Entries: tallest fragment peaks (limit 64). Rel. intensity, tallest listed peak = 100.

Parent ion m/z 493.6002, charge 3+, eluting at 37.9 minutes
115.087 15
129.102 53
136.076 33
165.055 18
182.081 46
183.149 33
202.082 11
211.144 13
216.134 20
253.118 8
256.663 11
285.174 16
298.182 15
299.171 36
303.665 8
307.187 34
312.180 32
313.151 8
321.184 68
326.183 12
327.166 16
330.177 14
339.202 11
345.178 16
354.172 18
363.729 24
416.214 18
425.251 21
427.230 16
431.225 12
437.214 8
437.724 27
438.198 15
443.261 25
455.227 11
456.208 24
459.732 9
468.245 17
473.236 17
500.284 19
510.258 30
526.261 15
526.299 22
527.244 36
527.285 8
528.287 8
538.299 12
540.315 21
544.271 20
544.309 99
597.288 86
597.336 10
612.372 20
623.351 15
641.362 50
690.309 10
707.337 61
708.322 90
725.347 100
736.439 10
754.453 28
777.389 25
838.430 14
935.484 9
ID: SNKITPIQSKEAY (99%)
Precursor mass error: +0.8 ppm
Source protein: Adenylate kinase 4, mitochondrial (AK4, P27144)
Residues: 211-223
Organism: Homo sapiens
Observed mass: 1477.779 Da
Stretches of unproven order: S1-N2, K10-E11
Interpreted peaks: 136.076 -> imm(Y), 182.081 -> y1, 183.149 -> int(PI-CO), 202.082 -> b2, 211.144 -> int(PI), 216.134 -> int(SK), 253.118 -> y2, 312.180 -> b6-H2O++, 313.151 -> b3-NH3, 321.184 -> b6++, 327.166 -> int(SKE-H2O), 330.177 -> b3, 339.202 -> int(PIQ), 345.178 -> int(SKE), 354.172 -> y6-H2O++, 416.214 -> int(SKEA), 425.251 -> b4-H2O, 443.261 -> b4, 459.732 -> y8-NH3++, 468.245 -> y8++, 473.236 -> int(QSKE), 510.258 -> y4, 526.299 -> b5-H2O, 527.285 -> b5-NH3, 540.315 -> b10-H2O++, 544.309 -> b5, 597.288 -> y5, 623.351 -> b6-H2O, 641.362 -> b6, 707.337 -> y6-H2O, 708.322 -> y6-NH3, 725.347 -> y6, 736.439 -> b7-H2O, 754.453 -> b7, 838.430 -> y7, 935.484 -> y8

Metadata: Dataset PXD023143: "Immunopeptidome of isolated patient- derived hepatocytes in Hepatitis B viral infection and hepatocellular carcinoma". Organism: Homo sapiens. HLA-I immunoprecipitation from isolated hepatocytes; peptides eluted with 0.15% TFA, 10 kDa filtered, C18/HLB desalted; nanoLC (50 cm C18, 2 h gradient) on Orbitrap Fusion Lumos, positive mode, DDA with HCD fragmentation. Sample details: extract: HLA-I bound peptides (immunoprecipitation). Digestion: none; peptides measured without protease treatment. Tandem mass spectra were obtained on Orbitrap Fusion Lumos by means of HCD fragmentation.